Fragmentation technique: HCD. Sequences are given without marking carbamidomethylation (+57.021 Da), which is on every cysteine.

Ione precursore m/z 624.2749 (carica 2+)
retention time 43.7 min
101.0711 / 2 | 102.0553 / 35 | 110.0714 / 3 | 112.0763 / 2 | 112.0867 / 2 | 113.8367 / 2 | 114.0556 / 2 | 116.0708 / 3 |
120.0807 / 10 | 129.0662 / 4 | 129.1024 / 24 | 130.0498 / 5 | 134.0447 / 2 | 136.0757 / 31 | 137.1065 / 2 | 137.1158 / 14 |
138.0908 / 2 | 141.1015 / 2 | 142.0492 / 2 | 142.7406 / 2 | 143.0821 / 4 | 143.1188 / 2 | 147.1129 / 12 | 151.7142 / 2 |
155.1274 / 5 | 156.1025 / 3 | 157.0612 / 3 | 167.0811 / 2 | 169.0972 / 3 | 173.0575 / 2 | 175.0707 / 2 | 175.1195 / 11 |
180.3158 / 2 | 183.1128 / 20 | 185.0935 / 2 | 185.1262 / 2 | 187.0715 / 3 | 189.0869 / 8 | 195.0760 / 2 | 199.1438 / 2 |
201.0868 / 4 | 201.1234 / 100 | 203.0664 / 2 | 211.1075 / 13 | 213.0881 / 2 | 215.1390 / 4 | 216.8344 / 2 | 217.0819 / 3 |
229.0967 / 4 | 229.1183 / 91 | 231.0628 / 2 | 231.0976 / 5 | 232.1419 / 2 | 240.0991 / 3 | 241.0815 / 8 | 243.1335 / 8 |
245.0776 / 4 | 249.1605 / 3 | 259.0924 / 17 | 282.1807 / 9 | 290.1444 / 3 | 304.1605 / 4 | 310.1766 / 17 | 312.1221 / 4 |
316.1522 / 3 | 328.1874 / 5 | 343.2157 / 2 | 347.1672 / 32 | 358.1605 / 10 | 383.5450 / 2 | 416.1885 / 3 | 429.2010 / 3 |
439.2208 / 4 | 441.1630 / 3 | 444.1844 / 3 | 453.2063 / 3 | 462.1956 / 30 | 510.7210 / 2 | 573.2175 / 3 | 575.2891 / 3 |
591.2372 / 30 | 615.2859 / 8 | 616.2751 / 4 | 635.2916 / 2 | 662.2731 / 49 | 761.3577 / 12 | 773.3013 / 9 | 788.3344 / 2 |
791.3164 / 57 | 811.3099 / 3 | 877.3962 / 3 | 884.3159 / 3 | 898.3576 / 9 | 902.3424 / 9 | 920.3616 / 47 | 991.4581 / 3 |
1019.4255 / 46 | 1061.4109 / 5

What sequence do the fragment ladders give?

Precursor m/z 624.2749 at 2+ works out to 1246.535 Da neutral mass.

y series read C-terminus first; origin at water plus a proton (19.018):
y1 134.0447: +115.0269 = D
y2 290.1444: +156.0997 = R
y3 347.1672: +57.0228 = G
y4 462.1956: +115.0284 = maybe D
y5 591.2372: +129.0416 = E
y6 662.2731: +71.0359 = A
y7 791.3164: +129.0433 = E
y8 920.3616: +129.0452 = E
y9 1019.4255: +99.0639 = V
From the final y ion to the full peptide (MH+): 228.12 = a gap that could be D + L/I, or E + V

b ions in order from the N-terminus, measured from a proton (1.007):
b2 229.1183: +228.1110 = a gap that could be D + L/I, or E + V, or M + P
b3 328.1874: +99.0691 = V

Combined: [228.1110]VEEAE[115.0284]GRD. These steps give only the mass of each gap.

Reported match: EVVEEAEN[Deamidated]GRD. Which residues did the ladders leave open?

228.1110: EV, 228.111 by calculation
115.0284: N[Deamidated], 115.027 by calculation
Whole peptide: calculated 1246.531 Da, measured 1246.535.

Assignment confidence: 99%
Identified fragments: 134.0447: y1; 290.1444: y2; 347.1672: y3; 462.1956: y4; 591.2372: y5; 662.2731: y6; 791.3164: y7; 920.3616: y8; 1019.4255: y9; 229.1183: b2; 328.1874: b3; 444.1844: y4-H2O; 773.3013: y7-H2O; 902.3424: y8-H2O; 211.1075: b2-H2O; 310.1766: b3-H2O; 439.2208: b4-H2O; 102.0553: a1; 201.1234: a2; 173.0575: int. N[Deamidated]G; 199.1438: int. VV; 201.0868: int. EA; 217.0819: int. EN[Deamidated]-CO; 231.0976: int. EE-CO; 241.0815: int. EE-H2O; 245.0776: int. EN[Deamidated]; 259.0924: int. EE; 358.1605: int. VEE; 429.2010: int. VEEA; 112.0867: immonium R-NH3